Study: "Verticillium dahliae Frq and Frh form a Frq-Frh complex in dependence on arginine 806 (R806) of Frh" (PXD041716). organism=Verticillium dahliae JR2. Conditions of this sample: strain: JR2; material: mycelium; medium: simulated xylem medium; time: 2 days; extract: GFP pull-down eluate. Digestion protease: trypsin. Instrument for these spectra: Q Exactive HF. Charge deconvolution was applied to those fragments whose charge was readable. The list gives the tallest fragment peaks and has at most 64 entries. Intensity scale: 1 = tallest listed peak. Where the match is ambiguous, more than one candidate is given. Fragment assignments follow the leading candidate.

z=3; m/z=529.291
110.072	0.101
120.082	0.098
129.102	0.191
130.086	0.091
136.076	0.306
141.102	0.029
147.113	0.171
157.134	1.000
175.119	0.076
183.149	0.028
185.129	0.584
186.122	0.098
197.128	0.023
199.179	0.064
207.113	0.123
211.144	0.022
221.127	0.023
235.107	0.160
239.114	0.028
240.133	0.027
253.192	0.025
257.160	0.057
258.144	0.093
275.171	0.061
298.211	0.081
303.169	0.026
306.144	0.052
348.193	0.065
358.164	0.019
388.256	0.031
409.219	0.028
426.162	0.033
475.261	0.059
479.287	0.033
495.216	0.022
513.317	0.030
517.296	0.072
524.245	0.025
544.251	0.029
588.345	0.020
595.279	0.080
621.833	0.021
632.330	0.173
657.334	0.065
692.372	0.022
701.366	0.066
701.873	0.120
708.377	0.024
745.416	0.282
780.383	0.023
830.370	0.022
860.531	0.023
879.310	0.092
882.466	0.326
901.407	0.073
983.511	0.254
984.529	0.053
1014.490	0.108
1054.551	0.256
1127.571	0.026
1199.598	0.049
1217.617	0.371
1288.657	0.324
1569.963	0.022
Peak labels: 110.072 [imm H] | 129.102 [y1-H2O] | 130.086 [y1-NH3] | 136.076 [imm Y] | 147.113 [y1] | 157.134 [a2] | 185.129 [b2] | 207.113 [AY-CO internal] | 235.107 [AY internal] | 239.114 [TH internal] | 257.160 [y2-H2O] | 258.144 [y2-NH3] | 275.171 [y2] | 298.211 [b3] | 306.144 [AYA internal] | 348.193 [LAY internal] | 358.164 [IDE internal] | 388.256 [y3] | 495.216 [HIDE internal] | 517.296 [y4] | 632.330 [y5] | 692.372 [y12-H2O++] | 701.366 [y12++] | 745.416 [y6] | 882.466 [y7] | 983.511 [y8] | 1054.551 [y9] | 1199.598 [y10-H2O] | 1217.617 [y10] | 1288.657 [y11]
Proposed peptides: {"ALLAYATHIDELQK": 0.99}
PTMs: none | Molecular formula: C72H116N18O22 | Theoretical neutral mass: 1584.8512 Da | Intensity explained: 78% | Bonds covered: 12 of 13 | Observed mass: 1584.851 Da | Termini: one end was not made by the enzyme | Residues whose order the peaks leave open: A1-L2